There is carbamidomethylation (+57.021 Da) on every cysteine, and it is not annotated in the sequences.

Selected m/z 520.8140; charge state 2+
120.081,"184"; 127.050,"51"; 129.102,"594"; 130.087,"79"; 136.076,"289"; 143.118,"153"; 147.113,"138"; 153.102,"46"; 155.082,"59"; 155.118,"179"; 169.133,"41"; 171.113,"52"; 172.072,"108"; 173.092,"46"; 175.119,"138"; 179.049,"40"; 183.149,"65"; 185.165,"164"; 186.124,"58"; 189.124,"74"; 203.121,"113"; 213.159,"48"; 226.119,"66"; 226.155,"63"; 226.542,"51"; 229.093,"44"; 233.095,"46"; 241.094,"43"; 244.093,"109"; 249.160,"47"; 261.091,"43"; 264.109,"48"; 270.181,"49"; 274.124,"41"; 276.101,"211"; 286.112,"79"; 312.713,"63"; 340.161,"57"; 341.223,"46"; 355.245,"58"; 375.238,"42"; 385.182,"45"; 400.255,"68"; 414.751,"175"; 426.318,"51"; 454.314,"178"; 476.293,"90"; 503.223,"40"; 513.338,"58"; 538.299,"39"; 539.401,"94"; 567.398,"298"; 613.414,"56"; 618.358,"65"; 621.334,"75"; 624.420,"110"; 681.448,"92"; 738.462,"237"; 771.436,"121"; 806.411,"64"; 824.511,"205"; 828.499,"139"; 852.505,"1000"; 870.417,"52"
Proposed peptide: RVVVIGGGNVA
Estimated probability: 99%
Modified residues: none | Elemental formula: C45H81N15O13 | Error: -0.4 ppm | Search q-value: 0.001 | Specificity: one end was not made by the enzyme
Peak assignments: 171.113 y2-H2O, 172.072 GGG internal, 189.124 y2, 229.093 GGN internal, 270.181 VIG internal, 286.112 GGGN internal, 312.713 b6 2+, 341.223 b7 2+, 355.245 b3, 426.318 a4, 454.314 b4, 476.293 b10 2+, 539.401 a5, 567.398 b5, 624.420 b6, 738.462 b8, 824.511 a9, 852.505 b9

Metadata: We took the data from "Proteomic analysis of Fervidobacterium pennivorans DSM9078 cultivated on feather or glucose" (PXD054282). Sample: Fervidobacterium pennivorans DSM 9078. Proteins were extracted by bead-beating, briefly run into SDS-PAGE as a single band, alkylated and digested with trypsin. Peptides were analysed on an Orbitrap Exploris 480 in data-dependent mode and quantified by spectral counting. The enzyme used for digestion was trypsin. The mass spectrometer used for acquisition was Orbitrap Exploris 480.